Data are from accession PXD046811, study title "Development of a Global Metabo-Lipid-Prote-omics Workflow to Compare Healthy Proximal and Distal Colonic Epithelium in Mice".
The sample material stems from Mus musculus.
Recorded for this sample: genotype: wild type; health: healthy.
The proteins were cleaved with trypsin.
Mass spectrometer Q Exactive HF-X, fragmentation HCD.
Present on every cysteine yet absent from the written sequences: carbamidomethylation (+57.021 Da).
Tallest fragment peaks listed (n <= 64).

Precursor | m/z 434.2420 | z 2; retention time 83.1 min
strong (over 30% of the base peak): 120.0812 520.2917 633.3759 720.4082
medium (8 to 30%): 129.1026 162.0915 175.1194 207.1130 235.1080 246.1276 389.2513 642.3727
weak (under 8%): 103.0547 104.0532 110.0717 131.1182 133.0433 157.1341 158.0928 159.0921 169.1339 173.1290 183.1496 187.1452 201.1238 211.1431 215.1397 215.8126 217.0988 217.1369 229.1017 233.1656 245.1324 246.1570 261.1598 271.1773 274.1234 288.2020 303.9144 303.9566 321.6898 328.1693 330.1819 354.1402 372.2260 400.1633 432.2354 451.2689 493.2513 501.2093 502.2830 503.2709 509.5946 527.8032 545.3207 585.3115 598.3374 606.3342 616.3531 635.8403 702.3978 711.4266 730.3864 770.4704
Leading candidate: FSLMTLR (toss-up) / FSIMTLR (toss-up)
Neutral mass: 866.469 Da
Fragment matches for the leading candidate:
Imm-M: 104.0532
Imm-F: 120.0812
y1-NH3: 158.0928
internal SL-CO: 173.1290
y1: 175.1194
internal TL-CO: 187.1452
internal SL: 201.1238
a2: 207.1130
internal TL: 215.1397
b2-H2O: 217.0988
internal LM-CO: 217.1369
b2: 235.1080
internal LM: 245.1324
y2-NH3: 271.1773
y2: 288.2020
b3-H2O: 330.1819
y3-NH3: 372.2260
y3: 389.2513
y4-H2O: 502.2830
y4: 520.2917
y5-NH3: 616.3531
y5: 633.3759
y6-H2O: 702.3978
y6: 720.4082